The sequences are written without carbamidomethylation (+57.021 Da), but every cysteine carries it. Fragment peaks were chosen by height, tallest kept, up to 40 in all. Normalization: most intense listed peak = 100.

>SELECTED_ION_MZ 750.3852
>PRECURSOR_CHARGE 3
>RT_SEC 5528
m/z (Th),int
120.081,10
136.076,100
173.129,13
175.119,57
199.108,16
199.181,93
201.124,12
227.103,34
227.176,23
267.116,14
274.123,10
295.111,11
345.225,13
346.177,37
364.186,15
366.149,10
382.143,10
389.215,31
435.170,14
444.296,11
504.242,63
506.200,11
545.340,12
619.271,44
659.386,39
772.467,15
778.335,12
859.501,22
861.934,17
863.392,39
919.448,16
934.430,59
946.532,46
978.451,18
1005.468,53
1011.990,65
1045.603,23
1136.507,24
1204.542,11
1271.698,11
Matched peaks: y1 at 175.119 | y3 at 345.225 | y4 at 444.296 | y5 at 545.340 | y6 at 659.386 | y7 at 772.467 | y8 at 859.501 | y9 at 946.532 | y10 at 1045.603 | y12 at 1271.698 | y17++ at 861.934 | y18++ at 919.448 | y20++ at 1011.990 | b2 at 227.176 | b8 at 778.335 | b10 at 978.451 | b12 at 1204.542 | a2 at 199.181 | VT-CO internal at 173.129 | TP internal at 199.108 | VT internal at 201.124 | PE internal at 227.103
Potential peptides:
1. IIGQDGGDVTPEVSSINTVGLR and a sodium ion in place of a proton (+21.982 Da), position not fixed by the fragments (90%)
Measured neutral mass: 2248.134 Da

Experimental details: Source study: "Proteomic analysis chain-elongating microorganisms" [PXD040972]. Sample conditions: organism: Clostridium kluyveri-dominated enrichment culture; material: cell pellet; medium: mineral medium. Digestion: trypsin. Acquired on Q Exactive with HCD.